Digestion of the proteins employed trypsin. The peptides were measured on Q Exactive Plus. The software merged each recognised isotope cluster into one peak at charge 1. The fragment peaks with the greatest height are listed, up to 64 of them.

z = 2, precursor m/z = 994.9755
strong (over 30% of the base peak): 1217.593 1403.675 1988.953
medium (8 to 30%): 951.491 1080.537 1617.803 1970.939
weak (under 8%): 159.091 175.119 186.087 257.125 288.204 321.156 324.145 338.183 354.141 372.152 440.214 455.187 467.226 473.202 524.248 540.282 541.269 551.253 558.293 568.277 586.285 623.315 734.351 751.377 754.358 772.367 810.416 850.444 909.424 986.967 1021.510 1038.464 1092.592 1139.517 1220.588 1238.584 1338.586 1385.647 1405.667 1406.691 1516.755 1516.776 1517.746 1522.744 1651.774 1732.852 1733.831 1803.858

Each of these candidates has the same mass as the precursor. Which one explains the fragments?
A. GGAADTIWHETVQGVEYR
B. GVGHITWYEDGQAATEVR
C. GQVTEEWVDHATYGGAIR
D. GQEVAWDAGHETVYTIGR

A fits best.

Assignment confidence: 99%
Peak labels: 175.119 y1, 338.183 y2, 467.226 y3, 623.315 y5, 751.377 y6, 850.444 y7, 951.491 y8, 1080.537 y9, 1217.593 y10, 1403.675 y11, 1516.755 y12, 1617.803 y13, 1803.858 y15, 186.087 b3, 257.125 b4, 372.152 b5, 473.202 b6, 586.285 b7, 772.367 b8, 909.424 b9, 1038.464 b10, 1139.517 b11, 1238.584 b12, 1522.744 b15, 1651.774 b16, 321.156 y2-17, 734.351 y6-17, 354.141 b5-18, 455.187 b6-18, 568.277 b7-18, 754.358 b8-18, 558.293 a7, 1988.953 parent, 324.145 int WH, 159.091 Imm-W